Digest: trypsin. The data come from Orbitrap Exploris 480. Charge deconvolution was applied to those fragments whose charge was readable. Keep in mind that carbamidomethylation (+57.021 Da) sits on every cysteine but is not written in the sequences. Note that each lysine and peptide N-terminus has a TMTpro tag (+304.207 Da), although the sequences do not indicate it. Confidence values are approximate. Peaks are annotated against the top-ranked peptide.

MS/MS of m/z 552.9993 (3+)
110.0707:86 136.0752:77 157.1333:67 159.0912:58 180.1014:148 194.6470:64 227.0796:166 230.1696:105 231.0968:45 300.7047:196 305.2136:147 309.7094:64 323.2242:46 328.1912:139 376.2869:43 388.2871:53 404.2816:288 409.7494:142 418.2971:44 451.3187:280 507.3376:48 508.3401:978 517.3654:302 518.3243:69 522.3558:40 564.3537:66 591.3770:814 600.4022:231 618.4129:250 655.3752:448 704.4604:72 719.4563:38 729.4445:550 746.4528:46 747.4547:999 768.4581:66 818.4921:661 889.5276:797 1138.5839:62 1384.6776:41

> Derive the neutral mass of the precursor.
Mass (neutral) 1655.976 Da, computed as (m/z − 1.00728) × 3.

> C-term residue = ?
Lysine (K).

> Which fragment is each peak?
451.3187 → y1
508.3401 → y2
655.3752 → y3
328.1912 → y3^2
768.4581 → y4
404.2816 → b1
517.3654 → b2
618.4129 → b3
747.4547 → b4
818.4921 → b5
889.5276 → b6
591.3770 → y3-CH4SO
704.4604 → y4-CH4SO
600.4022 → b3-H2O
729.4445 → b4-H2O
376.2869 → a1
719.4563 → a4
231.0968 → internal TE
305.2136 → whole tag

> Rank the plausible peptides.
VLTEAAIM[Oxidation]GK, probability 99%

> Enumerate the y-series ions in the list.
y1, y2, y3 and y4.

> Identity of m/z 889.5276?
It is b6 at m/z 889.5276: the first 6 residues (VLTEAA), charge 1+.

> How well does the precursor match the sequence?
From the calculated m/z, 552.9999, an error of -1.0 ppm follows.

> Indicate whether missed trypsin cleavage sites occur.
No.